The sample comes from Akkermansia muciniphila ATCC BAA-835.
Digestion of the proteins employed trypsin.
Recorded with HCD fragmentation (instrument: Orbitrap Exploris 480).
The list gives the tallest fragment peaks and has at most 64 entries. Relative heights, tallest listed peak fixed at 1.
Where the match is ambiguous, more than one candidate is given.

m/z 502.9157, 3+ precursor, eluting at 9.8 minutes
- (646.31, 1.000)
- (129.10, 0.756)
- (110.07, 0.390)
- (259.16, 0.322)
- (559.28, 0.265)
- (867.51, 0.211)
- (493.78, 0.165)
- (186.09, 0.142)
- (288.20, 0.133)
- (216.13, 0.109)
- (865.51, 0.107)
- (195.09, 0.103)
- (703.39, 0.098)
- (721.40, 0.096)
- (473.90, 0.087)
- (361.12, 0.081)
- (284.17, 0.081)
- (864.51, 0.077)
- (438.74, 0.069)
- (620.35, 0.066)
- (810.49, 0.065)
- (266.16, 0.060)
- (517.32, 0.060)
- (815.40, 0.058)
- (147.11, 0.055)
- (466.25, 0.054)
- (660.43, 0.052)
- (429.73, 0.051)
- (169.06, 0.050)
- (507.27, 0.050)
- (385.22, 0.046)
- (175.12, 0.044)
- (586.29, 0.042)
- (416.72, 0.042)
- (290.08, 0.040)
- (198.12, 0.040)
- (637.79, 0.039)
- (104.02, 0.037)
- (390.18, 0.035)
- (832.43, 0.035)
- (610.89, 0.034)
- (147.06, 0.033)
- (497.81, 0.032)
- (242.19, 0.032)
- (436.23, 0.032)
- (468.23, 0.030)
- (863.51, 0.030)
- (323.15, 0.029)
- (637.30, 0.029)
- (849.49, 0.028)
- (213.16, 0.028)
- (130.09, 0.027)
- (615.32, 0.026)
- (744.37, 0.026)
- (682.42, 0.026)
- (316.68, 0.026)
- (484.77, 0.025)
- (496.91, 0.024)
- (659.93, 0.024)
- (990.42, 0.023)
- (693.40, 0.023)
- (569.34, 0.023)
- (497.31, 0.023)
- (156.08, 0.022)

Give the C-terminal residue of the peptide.
R, that is, arginine.

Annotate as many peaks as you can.
y1 +R = 175.12; y4 +VRS = 517.32; y4²⁺ = 259.16; y5²⁺ +D = 316.68; y7 +AE = 832.43; y7²⁺ = 416.72; y8²⁺ +V = 466.25; y10²⁺ +DA = 559.28; y11²⁺ +C(pam) = 646.31; y12³⁺ +K = 473.90; b2 +SK = 216.13; b3 +C(pam) = 390.18; b9 = 990.42; y5-NH3 = 615.32; y6-NH3 = 744.37; y7-NH3 = 815.40; y11-H2O²⁺ = 637.30; y11-NH3²⁺ = 637.79; b2-H2O = 198.12; prec-H2O³⁺ = 496.91; internal C(pam)DA = 361.12

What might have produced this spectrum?
SKC(pam)DAVAEDVRSR
Conf.: 90%